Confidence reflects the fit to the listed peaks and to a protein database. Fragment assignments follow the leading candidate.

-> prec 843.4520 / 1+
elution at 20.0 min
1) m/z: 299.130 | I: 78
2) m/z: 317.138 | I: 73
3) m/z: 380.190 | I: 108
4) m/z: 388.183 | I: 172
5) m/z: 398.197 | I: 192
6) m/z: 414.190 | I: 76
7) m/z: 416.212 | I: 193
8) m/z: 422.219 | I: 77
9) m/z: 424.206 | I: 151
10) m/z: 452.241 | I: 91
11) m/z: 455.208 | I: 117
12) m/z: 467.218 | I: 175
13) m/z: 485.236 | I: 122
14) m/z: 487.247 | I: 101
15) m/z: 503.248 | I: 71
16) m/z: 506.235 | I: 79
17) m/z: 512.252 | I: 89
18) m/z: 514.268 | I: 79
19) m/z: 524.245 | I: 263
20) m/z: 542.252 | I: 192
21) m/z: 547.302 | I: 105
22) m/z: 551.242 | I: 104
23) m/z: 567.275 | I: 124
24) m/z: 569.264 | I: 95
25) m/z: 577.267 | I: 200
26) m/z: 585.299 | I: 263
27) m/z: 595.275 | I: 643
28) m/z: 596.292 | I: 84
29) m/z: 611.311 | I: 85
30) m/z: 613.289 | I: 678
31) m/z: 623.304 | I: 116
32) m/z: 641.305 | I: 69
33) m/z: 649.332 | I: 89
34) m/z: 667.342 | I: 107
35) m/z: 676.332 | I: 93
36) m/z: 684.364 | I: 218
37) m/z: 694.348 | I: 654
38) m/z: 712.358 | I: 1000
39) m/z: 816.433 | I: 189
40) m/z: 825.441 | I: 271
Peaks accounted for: 317.14 = internal ATSG | 380.19 = b5-H2O | 398.20 = b5 | 467.22 = b6-H2O | 485.24 = b6 | 524.25 = b7-H2O | 542.25 = b7 | 547.30 = y6 | 585.30 = a8 | 595.28 = b8-H2O | 613.29 = b8 | 684.36 = a9 | 694.35 = b9-H2O | 712.36 = b9 | 825.44 = prec-H2O
Peptide: GPAATSGAVL, 0.98
Mods: none
Calculated monoisotopic mass: 842.4498 Da
Explained intensity: 65%
Bonds covered: 6 of 9
Organism: Homo sapiens

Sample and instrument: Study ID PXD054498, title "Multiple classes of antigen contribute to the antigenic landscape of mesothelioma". The biological source of the sample is Homo sapiens. Sample details: material: pleural effusion cells; clinical group: epithelioid malignant pleural mesothelioma; extract: HLA class I peptides (W6/32 immunoprecipitation). Enzyme field: none; sample not digested. The instrument used was Bruker Daltonics timsTOF series.